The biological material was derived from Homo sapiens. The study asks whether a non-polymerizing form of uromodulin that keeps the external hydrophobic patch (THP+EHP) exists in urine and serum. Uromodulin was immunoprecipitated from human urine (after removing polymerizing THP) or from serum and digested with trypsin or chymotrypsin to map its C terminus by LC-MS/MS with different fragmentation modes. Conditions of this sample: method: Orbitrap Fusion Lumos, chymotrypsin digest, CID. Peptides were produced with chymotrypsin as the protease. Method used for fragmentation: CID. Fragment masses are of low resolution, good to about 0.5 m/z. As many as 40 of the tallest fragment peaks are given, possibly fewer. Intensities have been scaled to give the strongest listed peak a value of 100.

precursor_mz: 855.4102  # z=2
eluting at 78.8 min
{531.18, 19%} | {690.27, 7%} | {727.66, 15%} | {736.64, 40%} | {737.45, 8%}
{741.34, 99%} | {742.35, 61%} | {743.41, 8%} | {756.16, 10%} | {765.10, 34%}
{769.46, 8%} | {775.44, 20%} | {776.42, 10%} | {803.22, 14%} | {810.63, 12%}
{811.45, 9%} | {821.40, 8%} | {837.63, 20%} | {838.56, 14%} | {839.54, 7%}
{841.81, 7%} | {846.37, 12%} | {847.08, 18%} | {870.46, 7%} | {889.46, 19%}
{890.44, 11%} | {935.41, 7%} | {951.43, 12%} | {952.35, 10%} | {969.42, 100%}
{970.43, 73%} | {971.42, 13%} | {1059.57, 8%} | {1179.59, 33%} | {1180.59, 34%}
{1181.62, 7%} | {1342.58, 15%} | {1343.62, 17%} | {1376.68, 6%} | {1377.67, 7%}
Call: FWTDTGINPRIESSS (strong)
Modifications: none
Elemental formula: C75H112N20O26
Calculated mass: 1708.8057 Da
Share of listed intensity explained: 15%
Bonds covered: 4 of 14
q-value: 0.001
Source protein: Pro-epidermal growth factor (EGF, P01133)
Position in protein: 613-627
Organism: Homo sapiens
Measured neutral mass: 1708.806 Da
Cleavage: one end was not made by the enzyme
Order not fixed by the main ion series: F1-W2, T3-T5, G6-I7, P9-S15
Fragment ions:
{531.18, 19%} unassigned | {690.27, 7%} b(6)-H2O | {727.66, 15%} unassigned | {736.64, 40%} unassigned | {737.45, 8%} unassigned
{741.34, 99%} unassigned | {742.35, 61%} unassigned | {743.41, 8%} unassigned | {756.16, 10%} unassigned | {765.10, 34%} unassigned
{769.46, 8%} unassigned | {775.44, 20%} y(7) | {776.42, 10%} y(7)+i | {803.22, 14%} b(14)^2 or b(7)-H2O | {810.63, 12%} unassigned
{811.45, 9%} unassigned | {821.40, 8%} b(7) | {837.63, 20%} unassigned | {838.56, 14%} unassigned | {839.54, 7%} unassigned
{841.81, 7%} unassigned | {846.37, 12%} precursor-H2O^2 | {847.08, 18%} unassigned | {870.46, 7%} unassigned | {889.46, 19%} y(8)
{890.44, 11%} y(8)+i | {935.41, 7%} b(8) | {951.43, 12%} unassigned | {952.35, 10%} unassigned | {969.42, 100%} unassigned
{970.43, 73%} unassigned | {971.42, 13%} unassigned | {1059.57, 8%} y(10) | {1179.59, 33%} unassigned | {1180.59, 34%} unassigned
{1181.62, 7%} unassigned | {1342.58, 15%} unassigned | {1343.62, 17%} unassigned | {1376.68, 6%} y(13) | {1377.67, 7%} y(13)+i